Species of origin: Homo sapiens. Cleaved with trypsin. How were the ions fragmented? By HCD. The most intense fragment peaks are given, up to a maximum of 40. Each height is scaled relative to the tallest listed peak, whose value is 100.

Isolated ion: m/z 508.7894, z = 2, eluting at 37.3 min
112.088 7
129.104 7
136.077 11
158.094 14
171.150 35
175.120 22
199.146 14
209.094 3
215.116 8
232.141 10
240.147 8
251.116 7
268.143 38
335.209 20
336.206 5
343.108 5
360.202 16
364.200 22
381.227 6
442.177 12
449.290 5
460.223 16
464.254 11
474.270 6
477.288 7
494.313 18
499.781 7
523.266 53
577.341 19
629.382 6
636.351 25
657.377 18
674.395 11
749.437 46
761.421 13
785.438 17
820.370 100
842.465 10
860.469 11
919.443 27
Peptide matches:
- [-17.0265]-QRLIYQGR, probability 99%
PTMs: cyclisation to pyroglutamate on the N-terminus
Formula: C45H73N15O12
Backbone bonds with an ion: 6 of 7
Precursor neutral mass: 1015.564 Da
Stretches of unproven order: Q1-R2
Interpreted peaks: y1 175.120; y2 232.141; y3 360.202; y4 523.266; y5 636.351; y6 749.437; b2 268.143; b3 381.227; b4 494.313; b5 657.377; b6 785.438; b7 842.465; y1-NH3 158.094; y2-NH3 215.116; b2-NH3 251.116; b3-NH3 364.200; b4-NH3 477.288; a2 240.147; a5 629.382; precursor-H2O++ 499.781; imm. R-NH3 112.088; imm. Y 136.077